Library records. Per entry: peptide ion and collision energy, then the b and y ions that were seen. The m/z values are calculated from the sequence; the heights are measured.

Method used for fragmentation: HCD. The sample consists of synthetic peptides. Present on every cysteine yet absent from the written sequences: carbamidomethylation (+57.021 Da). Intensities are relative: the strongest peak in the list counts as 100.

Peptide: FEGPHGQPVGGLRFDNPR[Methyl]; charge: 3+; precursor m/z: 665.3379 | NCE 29
189.135	15	y1
277.118	8	b2
286.187	3	y2
334.140	7	b3
400.230	25	y3
523.281	3	y9^2
568.251	11	b5
621.341	51	y11^2
625.273	7	b6
662.326	3	y5
685.370	12	y12^2
713.881	100	y13^2
753.331	15	b7
782.411	27	y14^2
797.892	12	b15^2
830.937	14	y15^2
854.913	3	b16^2
859.448	44	y16^2

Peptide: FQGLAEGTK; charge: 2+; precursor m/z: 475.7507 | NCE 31
147.113	7	y1
248.160	3	y2
276.134	18	b2
305.182	20	y3
333.156	6	b3
434.225	13	y4
505.262	19	y5
618.346	5	y6
675.367	100	y7
803.426	8	y8

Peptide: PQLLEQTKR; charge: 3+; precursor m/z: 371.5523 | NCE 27
175.119	42	y1
202.634	8	y3^2
226.119	79	b2
266.664	7	y4^2
303.214	27	y2
331.185	17	y5^2
339.203	66	b3
387.727	55	y6^2
404.262	77	y3
444.269	75	y7^2
452.287	30	b4
508.298	27	y8^2
532.320	72	y4
581.329	14	b5
661.363	100	y5
774.447	62	y6
887.531	7	y7